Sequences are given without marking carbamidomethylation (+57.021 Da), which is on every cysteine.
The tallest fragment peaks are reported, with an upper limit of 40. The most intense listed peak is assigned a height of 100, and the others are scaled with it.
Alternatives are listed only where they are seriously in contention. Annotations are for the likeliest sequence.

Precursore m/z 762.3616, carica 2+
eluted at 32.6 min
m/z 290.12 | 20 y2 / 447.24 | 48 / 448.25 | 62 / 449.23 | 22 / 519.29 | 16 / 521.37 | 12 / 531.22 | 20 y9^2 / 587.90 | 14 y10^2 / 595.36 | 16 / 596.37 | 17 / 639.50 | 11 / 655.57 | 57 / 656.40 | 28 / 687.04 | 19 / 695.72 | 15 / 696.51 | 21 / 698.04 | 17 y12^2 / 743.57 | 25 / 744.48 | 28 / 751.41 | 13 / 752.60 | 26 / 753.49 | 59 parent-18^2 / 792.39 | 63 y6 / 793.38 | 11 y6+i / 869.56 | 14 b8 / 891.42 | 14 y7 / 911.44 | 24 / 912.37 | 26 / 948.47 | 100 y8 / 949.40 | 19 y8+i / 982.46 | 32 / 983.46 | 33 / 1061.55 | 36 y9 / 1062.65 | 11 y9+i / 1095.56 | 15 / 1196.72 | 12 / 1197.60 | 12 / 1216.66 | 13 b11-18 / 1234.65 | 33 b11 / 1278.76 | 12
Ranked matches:
1. EGYIIGVHYSDDR (0.99)
Modifications: none | Elemental formula: C67H98N18O23 | Precursor error: +2.2 ppm | Bonds covered: 8 of 12 | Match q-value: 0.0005 | Taxon: Bacillus subtilis | Measured neutral mass: 1522.709 Da

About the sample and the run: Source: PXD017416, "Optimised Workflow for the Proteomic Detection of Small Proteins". Sample source (organism): Bacillus subtilis subsp. subtilis str. 168. Recorded for this sample: strain: 168 trp+; material: cells (intracellular proteins); extract: Arg-C digest; method: LTQ Orbitrap Elite, CID. Dissociation method: CID. MS2 resolution: low (0.5 m/z tolerance).